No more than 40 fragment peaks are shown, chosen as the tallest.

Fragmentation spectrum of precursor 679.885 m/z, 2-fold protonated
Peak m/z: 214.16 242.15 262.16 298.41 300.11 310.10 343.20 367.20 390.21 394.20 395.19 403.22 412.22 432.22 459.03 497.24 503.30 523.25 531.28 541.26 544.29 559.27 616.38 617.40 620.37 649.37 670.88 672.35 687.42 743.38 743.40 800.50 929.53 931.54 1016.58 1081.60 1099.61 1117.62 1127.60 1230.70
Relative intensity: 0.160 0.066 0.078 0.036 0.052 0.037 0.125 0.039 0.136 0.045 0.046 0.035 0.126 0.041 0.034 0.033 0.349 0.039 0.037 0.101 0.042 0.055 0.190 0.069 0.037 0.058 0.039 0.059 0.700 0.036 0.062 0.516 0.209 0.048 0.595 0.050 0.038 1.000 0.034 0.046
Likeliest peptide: [Carbamidomethyl]-ALTSEIALLQSR
Match confidence: 0.85
Could also be: nothing close
Mods: carbamidomethylation on the N-terminus; Chemical formula: C58H103N17O20; Share of listed intensity explained: 85%; Cleavages seen: 10 of 11
Ions assigned: 1117.62 y10, 687.42 y6, 1016.58 y9, 800.50 y7, 503.30 y4, 929.53 y8, 616.38 y5, 214.16 a2, 390.21 y3, 412.22 b4-H2O, 343.20 b3, 541.26 b5-H2O, 262.16 y2, 242.15 b2, 743.40 b7, 672.35 b6, 559.27 b5, 1230.70 y11, 670.88 precursor-H2O(2+), 1099.61 y10-H2O, 531.28 a5

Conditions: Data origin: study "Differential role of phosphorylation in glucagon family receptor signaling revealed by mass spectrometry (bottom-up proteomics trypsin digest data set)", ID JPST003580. Biological source: Homo sapiens. FreeStyle 293-F lysates; anti-FLAG (or streptavidin) enrichment on AssayMap Bravo; reduction, alkylation, trypsin/Lys-C digest; nanoElute C18 80 min gradient on timsTOF Pro, DDA-PASEF and DIA-PASEF; Mascot search and Skyline quantification. Experimental condition: strain: FreeStyle 293-F; material: cells; treatment: glucagon (1-29); dose: 1 µM; time: 10 min. The sample was digested using trypsin.